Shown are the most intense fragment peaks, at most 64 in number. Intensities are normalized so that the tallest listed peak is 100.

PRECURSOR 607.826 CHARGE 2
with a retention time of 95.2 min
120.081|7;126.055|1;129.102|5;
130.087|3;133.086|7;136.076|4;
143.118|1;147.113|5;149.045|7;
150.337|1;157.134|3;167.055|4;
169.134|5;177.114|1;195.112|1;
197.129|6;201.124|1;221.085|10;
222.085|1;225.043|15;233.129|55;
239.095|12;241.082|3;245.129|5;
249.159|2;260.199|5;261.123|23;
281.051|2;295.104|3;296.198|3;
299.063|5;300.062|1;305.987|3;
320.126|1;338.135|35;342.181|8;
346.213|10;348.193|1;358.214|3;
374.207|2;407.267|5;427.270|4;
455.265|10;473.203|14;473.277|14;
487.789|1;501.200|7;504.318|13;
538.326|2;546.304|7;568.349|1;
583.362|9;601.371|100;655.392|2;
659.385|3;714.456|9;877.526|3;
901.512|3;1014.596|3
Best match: [Gln->pyro-Glu]-QEPYIPPFLK
P(correct): 99%
Alternative assignments: none
Modifications: cyclisation to pyroglutamate on the N-terminus
Molecular formula: C61H87N11O15
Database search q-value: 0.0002
Protein: Iron-sulfur protein (CD630_07300, Q189S3)
Measured neutral mass: 1213.637 Da
Ion assignments: 120.081 F immonium | 129.102 y1-H2O | 130.087 y1-NH3 | 136.076 Y immonium | 147.113 y1 | 195.112 int(PP) | 233.129 int(PY-CO) | 241.082 b2 | 245.129 int(PF) | 260.199 y2 | 261.123 int(PY) | 320.126 b3-H2O | 338.135 b3 | 342.181 int(PPF) | 358.214 int(PFL) | 374.207 int(PYI) | 407.267 y3 | 455.265 int(IPPF) | 473.203 a4 | 487.789 y8²⁺ | 501.200 b4 | 504.318 y4 | 601.371 y5 | 714.456 y6 | 877.526 y7

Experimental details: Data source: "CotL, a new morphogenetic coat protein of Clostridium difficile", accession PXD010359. The specimen is from Clostridioides difficile 630. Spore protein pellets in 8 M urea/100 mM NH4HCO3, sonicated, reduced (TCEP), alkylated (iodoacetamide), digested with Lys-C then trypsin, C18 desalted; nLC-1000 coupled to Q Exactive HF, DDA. The sample: strain: 630; material: spores; extract: total spore proteins, urea 8 M. Protease for the digest: trypsin. Peptides were fragmented with HCD and the spectra were recorded on Q Exactive HF.